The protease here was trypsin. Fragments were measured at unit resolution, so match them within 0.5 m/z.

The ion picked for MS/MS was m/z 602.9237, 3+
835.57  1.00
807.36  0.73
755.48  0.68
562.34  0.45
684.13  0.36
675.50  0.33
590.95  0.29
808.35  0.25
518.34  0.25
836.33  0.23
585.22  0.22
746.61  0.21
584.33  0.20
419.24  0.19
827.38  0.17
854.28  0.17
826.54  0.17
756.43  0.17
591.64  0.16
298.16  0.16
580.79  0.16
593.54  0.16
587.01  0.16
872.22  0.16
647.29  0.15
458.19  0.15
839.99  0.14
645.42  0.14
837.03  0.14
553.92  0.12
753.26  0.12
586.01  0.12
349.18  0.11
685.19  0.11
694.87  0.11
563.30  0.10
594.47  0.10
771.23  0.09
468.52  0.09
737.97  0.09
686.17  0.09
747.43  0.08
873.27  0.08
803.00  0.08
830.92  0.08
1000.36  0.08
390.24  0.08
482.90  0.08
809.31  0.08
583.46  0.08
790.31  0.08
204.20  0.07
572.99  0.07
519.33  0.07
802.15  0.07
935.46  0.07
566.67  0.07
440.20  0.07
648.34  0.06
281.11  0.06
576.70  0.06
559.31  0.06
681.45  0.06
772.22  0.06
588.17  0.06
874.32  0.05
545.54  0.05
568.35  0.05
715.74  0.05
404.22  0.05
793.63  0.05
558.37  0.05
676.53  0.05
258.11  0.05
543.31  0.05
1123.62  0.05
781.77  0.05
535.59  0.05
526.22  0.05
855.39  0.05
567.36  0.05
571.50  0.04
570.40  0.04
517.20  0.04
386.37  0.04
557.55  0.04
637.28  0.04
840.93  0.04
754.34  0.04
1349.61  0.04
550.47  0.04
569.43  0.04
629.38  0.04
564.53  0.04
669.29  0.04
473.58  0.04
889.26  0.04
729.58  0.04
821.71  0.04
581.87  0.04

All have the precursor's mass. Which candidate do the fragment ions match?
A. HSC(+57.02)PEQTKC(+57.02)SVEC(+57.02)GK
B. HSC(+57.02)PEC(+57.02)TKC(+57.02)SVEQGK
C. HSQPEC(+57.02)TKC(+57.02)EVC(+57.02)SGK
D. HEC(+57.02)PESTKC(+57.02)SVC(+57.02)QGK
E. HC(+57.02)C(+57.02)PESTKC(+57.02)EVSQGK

E, which is HC(+57.02)C(+57.02)PESTKC(+57.02)EVSQGK. Matches among the b and y ions: 6 for A, 17 for B, 8 for C, 9 for D and 27 for E.

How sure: 99%
Assigned peaks: y2 = 204.20, y4 = 419.24, y5 = 518.34, y6 = 647.29, y7 = 807.36, y7^2 = 404.22, y8 = 935.46, y8^2 = 468.52, y10 = 1123.62, y10^2 = 562.34, y12 = 1349.61, y12^2 = 675.50, y13^2 = 755.48, y14^2 = 835.57, b2 = 298.16, b3 = 458.19, b5 = 684.13, b6 = 771.23, b7 = 872.22, b8 = 1000.36, b9^2 = 580.79, b10^2 = 645.42, b11^2 = 694.87, b14^2 = 830.92, y6-H2O = 629.38, y7-NH3 = 790.31, y14-H2O^2 = 826.54, b3-H2O = 440.20, b6-H2O = 753.26, b7-H2O = 854.28, y5+i = 519.33, y6+i = 648.34, b5+i = 685.19, b6-H2O+i = 754.34, b6+i = 772.22, y7+i = 808.35, b7-H2O+i = 855.39, b7+i = 873.27